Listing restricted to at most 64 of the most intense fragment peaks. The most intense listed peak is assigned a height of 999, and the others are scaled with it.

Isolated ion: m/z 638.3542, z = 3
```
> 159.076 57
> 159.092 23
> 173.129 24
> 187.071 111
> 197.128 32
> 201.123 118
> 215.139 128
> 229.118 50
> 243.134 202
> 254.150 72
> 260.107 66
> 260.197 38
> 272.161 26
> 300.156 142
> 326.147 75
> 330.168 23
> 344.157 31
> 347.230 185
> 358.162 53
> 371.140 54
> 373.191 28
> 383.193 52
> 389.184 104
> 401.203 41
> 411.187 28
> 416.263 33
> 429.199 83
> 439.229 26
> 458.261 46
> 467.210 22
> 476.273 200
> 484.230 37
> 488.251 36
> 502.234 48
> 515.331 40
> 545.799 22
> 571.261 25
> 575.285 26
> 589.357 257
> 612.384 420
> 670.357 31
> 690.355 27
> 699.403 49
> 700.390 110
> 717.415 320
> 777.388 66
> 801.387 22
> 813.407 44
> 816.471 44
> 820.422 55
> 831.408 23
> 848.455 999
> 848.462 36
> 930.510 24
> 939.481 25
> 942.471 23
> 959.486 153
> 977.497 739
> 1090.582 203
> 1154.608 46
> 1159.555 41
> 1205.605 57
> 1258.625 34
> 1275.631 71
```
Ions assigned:
y3 +LQR	416.26
y4 +V	515.33
y5 +P	612.38
y7 +GF	816.47
y8 +N	930.51
b11	1154.61
Candidate: SKPVTIVEENGFPVLQR
Confidence in the match: 0.90
Modified residues: none | Mass error: -0.5 ppm | Explained intensity: 10% | Cleavages seen: 6 of 16 | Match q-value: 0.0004 | Protein match: Inner centromere protein (Incenp, Q9WU62) | Observed mass: 1912.041 Da | Stretches of unproven order: S1-E9, L15-R17

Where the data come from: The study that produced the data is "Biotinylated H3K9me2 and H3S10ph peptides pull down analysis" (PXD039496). The sample was taken from Mus musculus. Recorded for this sample: strain: EGFP-SSC cell line; material: spermatogonial stem cell lysate; treatment: H3K9me2 peptide bait; time: 48 h differentiation co-culture; extract: biotin-streptavidin peptide pull-down, on-bead digest. The digest was prepared with trypsin. The data come from Orbitrap Fusion Lumos. Note that fragments of known charge are reported as if singly charged.